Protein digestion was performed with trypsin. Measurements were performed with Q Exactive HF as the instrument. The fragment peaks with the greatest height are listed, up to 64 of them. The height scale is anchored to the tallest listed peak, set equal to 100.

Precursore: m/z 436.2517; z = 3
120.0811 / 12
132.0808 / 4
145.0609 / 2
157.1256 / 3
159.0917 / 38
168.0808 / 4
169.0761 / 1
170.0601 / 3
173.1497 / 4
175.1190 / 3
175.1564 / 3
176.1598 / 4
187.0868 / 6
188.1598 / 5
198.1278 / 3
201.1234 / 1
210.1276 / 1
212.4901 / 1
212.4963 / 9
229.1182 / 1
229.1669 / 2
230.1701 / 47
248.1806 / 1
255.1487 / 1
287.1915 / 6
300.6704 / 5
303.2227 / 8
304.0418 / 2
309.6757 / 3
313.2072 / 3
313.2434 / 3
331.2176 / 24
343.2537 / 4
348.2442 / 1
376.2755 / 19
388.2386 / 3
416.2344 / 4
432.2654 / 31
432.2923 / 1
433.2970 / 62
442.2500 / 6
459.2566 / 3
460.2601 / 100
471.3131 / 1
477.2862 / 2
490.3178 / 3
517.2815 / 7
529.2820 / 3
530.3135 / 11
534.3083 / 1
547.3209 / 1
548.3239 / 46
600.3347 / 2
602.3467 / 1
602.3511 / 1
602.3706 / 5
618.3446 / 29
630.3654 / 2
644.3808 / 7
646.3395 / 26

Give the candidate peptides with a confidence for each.
[TMT6plex]-TEWLDGK[TMT6plex] - very high

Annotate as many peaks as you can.
376.2755 is y1 +K[TMT6plex], 433.2970 is y2 +G, 548.3239 is y3 +D, 331.2176 is b1 +[TMT6plex]-T, 460.2601 is b2 +E, 646.3395 is b3 +W, 530.3135 is y3-H2O, 644.3808 is y4-NH3, 442.2500 is b2-H2O, 303.2227 is a1, 432.2654 is a2, 618.3446 is a3, 201.1234 is internal LD-CO, 229.1182 is internal LD, 159.0917 is imm W, 230.1701 is cleaved tag

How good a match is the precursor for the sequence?
By calculation the m/z is 436.2518, which means an error of -0.1 ppm.

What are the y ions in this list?
y1, y2 and y3.

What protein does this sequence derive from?
Peptidyl-prolyl cis-trans isomerase A (Ppia, P17742), residues 119 to 125.